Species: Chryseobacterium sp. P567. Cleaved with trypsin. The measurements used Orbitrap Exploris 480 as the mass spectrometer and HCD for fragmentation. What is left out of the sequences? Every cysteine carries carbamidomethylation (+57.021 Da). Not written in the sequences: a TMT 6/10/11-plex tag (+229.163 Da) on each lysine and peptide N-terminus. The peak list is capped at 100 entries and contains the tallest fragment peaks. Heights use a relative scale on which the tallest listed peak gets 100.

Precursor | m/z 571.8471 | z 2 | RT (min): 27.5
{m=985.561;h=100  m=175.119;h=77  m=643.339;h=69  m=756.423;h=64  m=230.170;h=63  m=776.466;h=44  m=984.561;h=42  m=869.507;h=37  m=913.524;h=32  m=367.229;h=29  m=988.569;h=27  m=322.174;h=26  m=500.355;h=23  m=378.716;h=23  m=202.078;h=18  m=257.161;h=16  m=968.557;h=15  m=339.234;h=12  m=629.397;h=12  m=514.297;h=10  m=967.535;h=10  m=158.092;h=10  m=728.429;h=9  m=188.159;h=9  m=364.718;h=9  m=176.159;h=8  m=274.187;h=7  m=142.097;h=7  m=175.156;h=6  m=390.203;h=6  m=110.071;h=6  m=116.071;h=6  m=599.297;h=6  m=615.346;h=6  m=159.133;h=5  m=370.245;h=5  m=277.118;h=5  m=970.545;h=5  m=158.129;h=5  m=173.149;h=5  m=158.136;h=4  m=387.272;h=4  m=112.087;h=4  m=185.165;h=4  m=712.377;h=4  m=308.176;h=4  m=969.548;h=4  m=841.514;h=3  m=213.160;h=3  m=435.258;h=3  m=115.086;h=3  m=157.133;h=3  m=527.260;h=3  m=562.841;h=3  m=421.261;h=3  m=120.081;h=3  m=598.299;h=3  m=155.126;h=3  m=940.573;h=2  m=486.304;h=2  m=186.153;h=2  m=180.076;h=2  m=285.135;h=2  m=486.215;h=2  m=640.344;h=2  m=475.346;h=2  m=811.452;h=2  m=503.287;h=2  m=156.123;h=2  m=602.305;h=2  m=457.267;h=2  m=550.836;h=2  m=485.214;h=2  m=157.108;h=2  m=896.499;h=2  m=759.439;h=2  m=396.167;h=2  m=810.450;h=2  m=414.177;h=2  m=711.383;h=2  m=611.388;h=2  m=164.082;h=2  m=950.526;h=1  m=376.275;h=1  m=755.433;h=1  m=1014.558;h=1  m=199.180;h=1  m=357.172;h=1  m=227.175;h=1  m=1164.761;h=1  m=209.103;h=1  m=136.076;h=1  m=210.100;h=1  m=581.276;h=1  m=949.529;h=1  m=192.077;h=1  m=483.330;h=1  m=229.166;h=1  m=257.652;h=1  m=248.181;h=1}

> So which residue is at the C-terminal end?
Arginine (R)

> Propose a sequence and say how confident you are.
HFEIIVR
Certainty: 0.99

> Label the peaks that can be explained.
175.119 [y1], 643.339 [b3], 756.423 [b4], 230.170 [cleaved tag], 776.466 [y6], 869.507 [b5], 367.229 [b1], 500.355 [y4], 378.716 [b4++], 257.161 [y2-NH3], 339.234 [a1], 629.397 [y5], 514.297 [b2], 158.092 [y1-NH3], 728.429 [a4], 274.187 [y2], 390.203 [int(FEI)], 110.071 [immonium H], 615.346 [a3], 370.245 [y3-NH3], 277.118 [int(FE)], 387.272 [y3], 112.087 [immonium R-NH3], 185.165 [int(IV-CO)], 841.514 [a5], 213.160 [int(IV)], 435.258 [b5++], 562.841 [p-H2O++], 120.081 [immonium F], 486.304 [a2], 503.287 [int(FEII)], 157.108 [y1-H2O], 759.439 [y6-NH3], 611.388 [y5-H2O], 199.180 [int(II-CO)], 227.175 [int(II)], 483.330 [y4-NH3]

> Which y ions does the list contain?
y1, y2, y3, y4, y5 and y6.

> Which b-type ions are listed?
b1, b2, b3, b4 and b5.

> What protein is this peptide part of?
DNA-directed RNA polymerase subunit beta' (rpoC, A0A1Z3W9B4, Chryseobacterium indologenes), residues 1251 to 1257; it is shared, with other genes numbering 1.